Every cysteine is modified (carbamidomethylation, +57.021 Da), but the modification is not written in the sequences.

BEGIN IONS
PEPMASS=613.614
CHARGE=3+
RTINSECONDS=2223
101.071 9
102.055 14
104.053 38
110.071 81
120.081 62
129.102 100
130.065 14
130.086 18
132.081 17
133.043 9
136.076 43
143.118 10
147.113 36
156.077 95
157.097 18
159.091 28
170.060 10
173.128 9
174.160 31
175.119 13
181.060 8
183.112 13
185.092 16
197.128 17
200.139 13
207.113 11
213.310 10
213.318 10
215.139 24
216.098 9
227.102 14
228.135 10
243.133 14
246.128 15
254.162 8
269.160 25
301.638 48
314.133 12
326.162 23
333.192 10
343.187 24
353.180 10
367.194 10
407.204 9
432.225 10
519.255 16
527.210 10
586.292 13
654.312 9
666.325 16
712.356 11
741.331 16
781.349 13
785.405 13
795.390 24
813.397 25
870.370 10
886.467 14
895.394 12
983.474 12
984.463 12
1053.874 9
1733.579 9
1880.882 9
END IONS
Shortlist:
  WRPQSGTMNDFSYLH 0.99
Elemental formula: C82H115N23O24S
Calculated monoisotopic mass: 1837.8206 Da
Explained intensity: 46%
Backbone bonds with an ion: 10 of 14
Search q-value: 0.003
Measured neutral mass: 1837.820 Da
Ion assignments:
- y1, 156.077
- y2, 269.160
- y3, 432.225
- y4, 519.255
- y5, 666.325
- y6, 781.349
- y7, 895.394
- b2, 343.187
- b6, 712.356
- b7, 813.397
- b7++, 407.204
- b2-NH3, 326.162
- b7-H2O, 795.390
- a7, 785.405
- int(QS), 216.098
- int(RP), 254.162
- Q immonium, 101.071
- M immonium, 104.053
- H immonium, 110.071
- F immonium, 120.081
- Y immonium, 136.076
- W immonium, 159.091

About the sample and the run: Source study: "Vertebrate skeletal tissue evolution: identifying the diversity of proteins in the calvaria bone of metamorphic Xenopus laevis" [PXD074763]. Organism of origin: Xenopus laevis. Sample conditions: material: calvaria bone (frontoparietal); time: stage NF60 (metamorphic tadpole). The proteins were cleaved with trypsin. Fragment spectra were generated by HCD and measured on Q Exactive HF-X.